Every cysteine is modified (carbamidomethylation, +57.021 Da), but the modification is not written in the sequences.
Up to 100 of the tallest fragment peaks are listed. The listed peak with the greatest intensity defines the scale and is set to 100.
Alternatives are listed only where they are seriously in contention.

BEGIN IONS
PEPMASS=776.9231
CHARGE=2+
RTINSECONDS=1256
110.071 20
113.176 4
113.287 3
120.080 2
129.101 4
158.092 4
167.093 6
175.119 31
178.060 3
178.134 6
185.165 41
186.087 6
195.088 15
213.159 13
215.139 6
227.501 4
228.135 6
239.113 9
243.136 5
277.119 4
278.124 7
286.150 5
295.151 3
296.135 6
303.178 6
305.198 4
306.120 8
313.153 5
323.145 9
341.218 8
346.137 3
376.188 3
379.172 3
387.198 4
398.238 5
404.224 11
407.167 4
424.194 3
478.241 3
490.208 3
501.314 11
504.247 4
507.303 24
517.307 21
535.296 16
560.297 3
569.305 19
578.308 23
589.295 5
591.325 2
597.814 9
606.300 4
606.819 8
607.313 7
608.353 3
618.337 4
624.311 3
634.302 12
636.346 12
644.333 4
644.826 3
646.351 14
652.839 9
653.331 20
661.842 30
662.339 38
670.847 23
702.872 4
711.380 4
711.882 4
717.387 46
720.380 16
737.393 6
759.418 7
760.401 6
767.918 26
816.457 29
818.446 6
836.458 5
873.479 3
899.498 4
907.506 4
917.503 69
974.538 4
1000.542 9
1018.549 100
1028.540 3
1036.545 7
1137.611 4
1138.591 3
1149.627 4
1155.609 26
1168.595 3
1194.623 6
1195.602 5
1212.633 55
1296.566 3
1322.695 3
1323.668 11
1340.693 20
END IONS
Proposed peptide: LVQGHTTVAELTQR 99%
PTMs: none; Precursor mass error: -3.4 ppm; Matched intensity: 83%; Backbone bonds with an ion: 13 of 13; From protein: Plectin (PLEC, A0A3Q1MRS3); Protein's organism: Bos taurus; Residues whose order the peaks leave open: none
Identified fragments: {"y_1": 175.119, "y_2": 303.178, "y_3": 404.224, "y_4": 517.307, "y_5": 646.351, "y_6": 717.387, "y_7": 816.457, "y_8": 917.503, "y_9": 1018.549, "y_10": 1155.609, "y_10++": 578.308, "y_11": 1212.633, "y_11++": 606.819, "y_12": 1340.693, "y_12++": 670.847, "y_13++": 720.380, "b_2": 213.159, "b_3": 341.218, "b_4": 398.238, "b_5": 535.296, "b_6": 636.346, "b_7": 737.393, "b_8": 836.458, "b_9": 907.506, "b_10": 1036.545, "b_11": 1149.627, "y_1-NH3": 158.092, "y_2-NH3": 286.150, "y_3-NH3": 387.198, "y_8-H2O": 899.498, "y_9-H2O": 1000.542, "y_10-NH3": 1138.591, "y_10-H2O++": 569.305, "y_11-H2O": 1194.623, "y_11-NH3": 1195.602, "y_11-H2O++": 597.814, "y_12-NH3": 1323.668, "y_12-H2O++": 661.842, "y_12-NH3++": 662.339, "y_13-H2O++": 711.380, "b_6-H2O": 618.337, "b_8-H2O": 818.446, "a_2": 185.165, "a_5": 507.303, "a_6": 608.353, "precursor-H2O++": 767.918, "internal GH-CO": 167.093, "internal QG": 186.087, "internal GH": 195.088, "internal LT": 215.139, "internal VQ": 228.135, "internal HT": 239.113, "internal EL": 243.136, "internal GHT-H2O": 278.124, "internal GHT": 296.135, "internal QGH": 323.145, "internal QGHT": 424.194, "Imm-H": 110.071, "y_13-H2O++ isotope": 711.882}

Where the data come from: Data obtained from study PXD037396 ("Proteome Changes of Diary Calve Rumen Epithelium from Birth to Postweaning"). The analysed material came from Bos taurus. Recorded for this sample: strain: Holstein; material: rumen epithelium. For digestion, trypsin was used. Spectra were recorded on Q Exactive HF using HCD fragmentation.